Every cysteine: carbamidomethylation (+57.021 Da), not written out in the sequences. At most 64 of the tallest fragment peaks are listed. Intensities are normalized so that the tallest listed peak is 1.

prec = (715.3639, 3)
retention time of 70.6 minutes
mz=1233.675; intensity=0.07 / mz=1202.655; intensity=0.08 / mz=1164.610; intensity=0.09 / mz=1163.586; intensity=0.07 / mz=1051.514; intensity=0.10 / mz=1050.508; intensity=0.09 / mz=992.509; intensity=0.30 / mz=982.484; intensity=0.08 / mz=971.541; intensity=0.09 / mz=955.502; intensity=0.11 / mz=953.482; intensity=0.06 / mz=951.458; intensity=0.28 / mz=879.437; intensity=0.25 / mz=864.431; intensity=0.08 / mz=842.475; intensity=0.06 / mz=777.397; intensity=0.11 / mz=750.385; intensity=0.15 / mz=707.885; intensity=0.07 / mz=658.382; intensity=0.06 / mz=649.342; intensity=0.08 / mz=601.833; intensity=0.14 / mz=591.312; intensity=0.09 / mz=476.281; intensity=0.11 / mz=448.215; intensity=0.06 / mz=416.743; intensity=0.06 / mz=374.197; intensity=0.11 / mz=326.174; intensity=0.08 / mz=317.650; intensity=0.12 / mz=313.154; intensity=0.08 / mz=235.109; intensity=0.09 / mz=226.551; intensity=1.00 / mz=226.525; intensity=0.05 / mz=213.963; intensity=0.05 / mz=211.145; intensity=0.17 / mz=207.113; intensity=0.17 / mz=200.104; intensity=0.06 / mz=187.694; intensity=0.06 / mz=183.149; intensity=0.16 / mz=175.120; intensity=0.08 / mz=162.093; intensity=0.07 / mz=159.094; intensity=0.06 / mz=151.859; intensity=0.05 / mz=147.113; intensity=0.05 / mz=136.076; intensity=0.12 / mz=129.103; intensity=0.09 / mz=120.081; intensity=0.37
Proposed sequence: FSPTNPSHLLVSSWDTTVR (near certain, 99%)
Mods: none
Chemical formula: C96H146N26O30
Theoretical neutral mass: 2143.0698 Da
Precursor mass error: +0.0 ppm
Explained intensity: 33%
Bonds covered: 9 of 18
Explained peaks: immonium F at 120.081, immonium W at 159.094, y1 at 175.120, a2 at 207.113, b2 at 235.109, internal PTN at 313.154, y4 at 476.281, y5 at 591.312, y6 at 777.397, y7 at 864.431, y8 at 951.458, y17++ at 955.502, y9 at 1050.508, y9 isotope at 1051.514, y10 at 1163.586
Apparently also in the isolation window: IDPLLETQFAAGR, 2+, precursor 715.89. Ions: b3 at 326.174, y6 at 649.342, y8 at 879.437, y11 at 1202.655

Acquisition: The material is from Fomitopsis pinicola. Cleavage enzyme: trypsin. Measured on Orbitrap Exploris 480.